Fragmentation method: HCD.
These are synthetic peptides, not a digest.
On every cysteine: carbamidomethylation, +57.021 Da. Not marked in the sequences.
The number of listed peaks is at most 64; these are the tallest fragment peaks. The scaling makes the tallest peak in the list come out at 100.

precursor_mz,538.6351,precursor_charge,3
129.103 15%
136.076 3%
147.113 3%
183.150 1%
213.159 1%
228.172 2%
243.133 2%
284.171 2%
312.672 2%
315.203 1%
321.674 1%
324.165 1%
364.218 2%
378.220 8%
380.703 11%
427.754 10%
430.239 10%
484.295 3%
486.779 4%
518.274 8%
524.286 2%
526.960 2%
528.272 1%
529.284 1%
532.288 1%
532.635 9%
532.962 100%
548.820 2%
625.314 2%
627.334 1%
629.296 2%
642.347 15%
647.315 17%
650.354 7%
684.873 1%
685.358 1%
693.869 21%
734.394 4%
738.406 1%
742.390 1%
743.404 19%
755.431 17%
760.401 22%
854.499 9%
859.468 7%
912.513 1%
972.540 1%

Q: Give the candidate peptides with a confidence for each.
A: KVSPTEIVLESFHK (confidence 99%)

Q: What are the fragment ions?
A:
- precursor-NH3(3+), 532.962
- y6, 760.401
- y12(2+), 693.869
- y13(2+), 743.404
- b7, 755.431
- y5, 647.315
- b6, 642.347
- y1-H2O, 129.103
- y6(2+), 380.703
- y7(2+), 430.239
- b8(2+), 427.754
- b8, 854.499
- precursor-H2O(3+), 532.635
- y4, 518.274
- b7(2+), 378.220
- y7, 859.468
- y11(2+), 650.354
- b13(2+), 734.394
- y8(2+), 486.779
- b9(2+), 484.295
- y1, 147.113
- b2, 228.172
- b10(2+), 548.820
- b6-H2O(2+), 312.672
- b6-NH3, 625.314
- y2, 284.171
- int. EI, 243.133
- b7-NH3, 738.406
- y12-NH3(2+), 685.358
- y5(2+), 324.165
- y6-H2O, 742.390
- b6(2+), 321.674
- int. IV, 213.159
- b3, 315.203

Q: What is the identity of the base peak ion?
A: Peak m/z 532.962 -> precursor-NH3(3+): the whole peptide after loss of ammonia.

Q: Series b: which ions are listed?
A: b2, b3, b6, b7, b8, b9, b10 and b13.